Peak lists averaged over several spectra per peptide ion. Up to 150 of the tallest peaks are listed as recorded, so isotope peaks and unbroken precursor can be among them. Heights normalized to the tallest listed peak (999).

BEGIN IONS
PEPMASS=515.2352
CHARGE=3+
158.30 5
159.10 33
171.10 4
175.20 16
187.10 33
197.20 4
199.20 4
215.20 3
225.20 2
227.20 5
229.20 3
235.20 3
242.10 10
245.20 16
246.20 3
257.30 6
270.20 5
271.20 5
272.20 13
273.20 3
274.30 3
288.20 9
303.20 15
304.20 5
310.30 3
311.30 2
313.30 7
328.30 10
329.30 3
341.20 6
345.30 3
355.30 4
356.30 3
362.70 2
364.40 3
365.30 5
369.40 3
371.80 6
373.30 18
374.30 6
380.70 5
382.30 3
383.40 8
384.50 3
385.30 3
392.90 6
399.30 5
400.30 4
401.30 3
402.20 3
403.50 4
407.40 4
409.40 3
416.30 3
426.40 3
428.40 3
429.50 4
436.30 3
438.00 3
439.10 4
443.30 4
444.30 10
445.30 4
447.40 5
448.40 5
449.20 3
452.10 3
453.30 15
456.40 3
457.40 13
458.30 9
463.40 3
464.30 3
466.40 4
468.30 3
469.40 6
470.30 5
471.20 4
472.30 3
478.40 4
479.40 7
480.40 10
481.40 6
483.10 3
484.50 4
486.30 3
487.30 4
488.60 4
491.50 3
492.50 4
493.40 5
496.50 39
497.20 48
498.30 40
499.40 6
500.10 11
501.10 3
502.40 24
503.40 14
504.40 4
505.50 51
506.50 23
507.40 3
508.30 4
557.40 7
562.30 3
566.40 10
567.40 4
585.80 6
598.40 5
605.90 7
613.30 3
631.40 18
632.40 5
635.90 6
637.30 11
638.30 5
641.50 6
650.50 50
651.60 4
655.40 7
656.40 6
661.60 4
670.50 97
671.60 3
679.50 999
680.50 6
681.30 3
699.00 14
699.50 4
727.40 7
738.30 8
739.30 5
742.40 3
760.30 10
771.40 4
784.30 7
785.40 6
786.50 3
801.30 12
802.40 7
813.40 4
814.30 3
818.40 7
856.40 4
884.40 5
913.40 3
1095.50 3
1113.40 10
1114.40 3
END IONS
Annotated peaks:
502.40,y4
679.50,y11++
187.10,b2
650.50,b11++
670.50,y11-H2O++
159.10,a2
First choice: SVPHFSEEEKEPE, confident, 99%
Modifications: none
Intensity explained: 56%
Bond coverage: 3 of 12
Protein: Neuroendocrine protein 7B2 (Scg5, P27682)
Position in protein: 198-210
Species: Rattus norvegicus
Stretches of unproven order: S1-V2, P3-E9, K10-E11, P12-E13

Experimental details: Derived from Rattus norvegicus. Dissociation method: CID. Fragments were measured at unit resolution, so match them within 0.5 m/z.